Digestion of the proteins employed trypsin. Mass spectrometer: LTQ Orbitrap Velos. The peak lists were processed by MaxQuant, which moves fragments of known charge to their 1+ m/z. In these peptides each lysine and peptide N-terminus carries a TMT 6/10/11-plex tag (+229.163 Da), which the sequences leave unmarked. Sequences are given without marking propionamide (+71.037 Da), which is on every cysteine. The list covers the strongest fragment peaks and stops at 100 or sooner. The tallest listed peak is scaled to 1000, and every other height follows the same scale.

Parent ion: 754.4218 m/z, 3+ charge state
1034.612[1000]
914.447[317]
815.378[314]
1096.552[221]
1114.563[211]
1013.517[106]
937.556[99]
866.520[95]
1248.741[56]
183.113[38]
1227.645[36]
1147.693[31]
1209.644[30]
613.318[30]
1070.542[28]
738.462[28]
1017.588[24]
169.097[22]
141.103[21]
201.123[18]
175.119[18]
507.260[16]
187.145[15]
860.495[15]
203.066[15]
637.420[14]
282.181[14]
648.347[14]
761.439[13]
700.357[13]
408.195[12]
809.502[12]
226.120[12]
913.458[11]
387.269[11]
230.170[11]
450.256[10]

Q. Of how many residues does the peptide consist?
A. It has 19 residues.

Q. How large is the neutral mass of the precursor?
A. The value is 2260.244 Da, the product of (m/z − 1.00728) and 3.

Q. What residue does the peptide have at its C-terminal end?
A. Arginine, symbol R.

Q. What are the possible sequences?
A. {"YGYSDVVTIPAGATHILVR": 0.99}

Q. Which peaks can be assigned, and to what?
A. y(1)+ at 175.12, y(3)+ at 387.27, y(5)+ at 637.42, y(6)+ at 738.46, y(7)+ at 809.50, y(8)+ at 866.52, y(9)+ at 937.56, y(10)+ at 1034.61, y(11)+ at 1147.69, y(12)+ at 1248.74, b(2)+ at 450.26, b(3)+ at 613.32, b(4)+ at 700.36, b(5)+ at 815.38, b(6)+ at 914.45, b(7)+ at 1013.52, b(8)+ at 1114.56, b(9)+ at 1227.65, y(10)-NH3+ at 1017.59, b(8)-H2O+ at 1096.55, b(9)-H2O+ at 1209.64, internal PA-CO at 141.10, internal PA at 169.10, internal VT-H2O at 183.11, internal VT at 201.12, internal SD at 203.07, internal PAG at 226.12, internal IPA at 282.18, cleaved tag at 230.17